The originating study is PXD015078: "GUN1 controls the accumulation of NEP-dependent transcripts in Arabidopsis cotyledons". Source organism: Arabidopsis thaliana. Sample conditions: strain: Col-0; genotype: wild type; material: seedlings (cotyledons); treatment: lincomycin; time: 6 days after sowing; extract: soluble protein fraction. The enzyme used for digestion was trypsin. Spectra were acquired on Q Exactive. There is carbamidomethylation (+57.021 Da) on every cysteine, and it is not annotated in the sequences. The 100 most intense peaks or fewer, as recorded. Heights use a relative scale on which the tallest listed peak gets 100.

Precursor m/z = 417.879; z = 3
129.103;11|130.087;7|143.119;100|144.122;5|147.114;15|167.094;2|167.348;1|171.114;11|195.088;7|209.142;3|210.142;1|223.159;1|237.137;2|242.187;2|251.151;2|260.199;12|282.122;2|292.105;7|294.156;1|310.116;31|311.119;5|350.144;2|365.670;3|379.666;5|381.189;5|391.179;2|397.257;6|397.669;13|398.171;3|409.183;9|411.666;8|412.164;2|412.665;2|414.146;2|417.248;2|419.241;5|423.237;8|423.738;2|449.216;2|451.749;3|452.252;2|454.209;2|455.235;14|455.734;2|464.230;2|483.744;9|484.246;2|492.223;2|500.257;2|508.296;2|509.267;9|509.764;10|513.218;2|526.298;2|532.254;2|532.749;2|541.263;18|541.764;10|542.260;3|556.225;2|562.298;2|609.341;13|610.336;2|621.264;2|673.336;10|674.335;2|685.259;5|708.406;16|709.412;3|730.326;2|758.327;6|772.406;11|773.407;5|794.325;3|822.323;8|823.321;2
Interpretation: GLDGHVM(ox)EHLK, probability 99%
Elemental formula: C53H86N16O17S
Calculated mass: 1250.6078 Da
Share of listed intensity explained: 76%
Cleavages seen: 9 of 10
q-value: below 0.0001
Order not fixed by the main ion series: G1-L2
Identified fragments: y1-H2O+ = 129.10, y1-NH3+ = 130.09, a2+ = 143.12, a2+ isotope = 144.12, y1+ = 147.11, int. GH-CO = 167.09, b2+ = 171.11, int. GH = 195.09, int. HV-CO = 209.14, int. HV = 237.14, y2-H2O+ = 242.19, int. HL = 251.15, y2+ = 260.20, int. GHV = 294.16, int. DGH = 310.12, int. DGH isotope = 311.12, y3+ = 397.26, int. DGHV = 409.18, int. M(ox)EH = 414.15, y7-CH4SO++ = 423.24, y7-CH4SO++ isotope = 423.74, y8-CH4SO++ = 451.75, y8-CH4SO++ isotope = 452.25, y7++ = 455.24, y7++ isotope = 455.73, y8++ = 483.74, y8++ isotope = 484.25, y4-H2O+ = 508.30, y4-NH3+ = 509.27, int. HVM(ox)E = 513.22, y4+ = 526.30, y9-H2O++ = 532.25, y9-NH3++ = 532.75, y9++ = 541.26, y9++ isotope = 541.76, y5-CH4SO+ = 609.34, y5+ = 673.34, y5+ isotope = 674.34, y6-CH4SO+ = 708.41, y6-CH4SO+ isotope = 709.41, y6+ = 772.41, y6+ isotope = 773.41